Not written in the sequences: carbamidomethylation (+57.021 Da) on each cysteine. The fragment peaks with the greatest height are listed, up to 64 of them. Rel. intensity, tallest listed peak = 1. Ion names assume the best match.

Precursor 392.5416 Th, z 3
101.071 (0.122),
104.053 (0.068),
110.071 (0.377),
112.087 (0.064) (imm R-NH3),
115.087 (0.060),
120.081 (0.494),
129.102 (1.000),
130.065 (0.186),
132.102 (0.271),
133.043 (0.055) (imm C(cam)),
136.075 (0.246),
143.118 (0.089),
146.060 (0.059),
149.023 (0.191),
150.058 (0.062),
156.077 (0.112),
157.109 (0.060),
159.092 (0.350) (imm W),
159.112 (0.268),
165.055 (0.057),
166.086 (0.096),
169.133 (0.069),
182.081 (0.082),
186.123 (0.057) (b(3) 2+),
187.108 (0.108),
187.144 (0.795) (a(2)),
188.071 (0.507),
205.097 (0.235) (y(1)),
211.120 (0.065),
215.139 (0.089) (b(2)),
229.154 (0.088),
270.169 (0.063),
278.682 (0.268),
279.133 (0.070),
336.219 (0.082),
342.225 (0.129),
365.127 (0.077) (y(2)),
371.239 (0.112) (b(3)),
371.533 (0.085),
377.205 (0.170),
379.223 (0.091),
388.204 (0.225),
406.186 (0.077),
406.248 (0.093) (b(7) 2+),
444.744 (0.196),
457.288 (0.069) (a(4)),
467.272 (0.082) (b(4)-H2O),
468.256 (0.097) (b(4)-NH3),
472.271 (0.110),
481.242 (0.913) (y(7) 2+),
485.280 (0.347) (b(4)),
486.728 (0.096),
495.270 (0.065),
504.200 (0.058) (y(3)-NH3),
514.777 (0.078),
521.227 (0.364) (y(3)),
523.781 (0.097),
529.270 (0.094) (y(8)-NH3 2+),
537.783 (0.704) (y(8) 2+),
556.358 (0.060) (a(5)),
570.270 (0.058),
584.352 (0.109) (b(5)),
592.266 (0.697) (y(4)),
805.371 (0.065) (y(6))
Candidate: TIRNVARCW
Estimated confidence: 99%
Mods: only the fixed ones; Calculated mass: 1174.6029 Da; Error: +0.0 ppm; Observed mass: 1174.603 Da

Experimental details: Sample from Homo sapiens. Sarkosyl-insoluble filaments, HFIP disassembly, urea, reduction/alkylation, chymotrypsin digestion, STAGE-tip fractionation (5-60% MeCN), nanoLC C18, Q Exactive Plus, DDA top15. Conditions of this sample: material: prefrontal cortex, sarkosyl-insoluble filament extract; clinical group: FTLD-TDP type C; extract: sarkosyl-insoluble, chymotrypsin digest; fraction: 4. Proteins were digested with chymotrypsin. Mass spectrometer Q Exactive Plus, fragmentation HCD.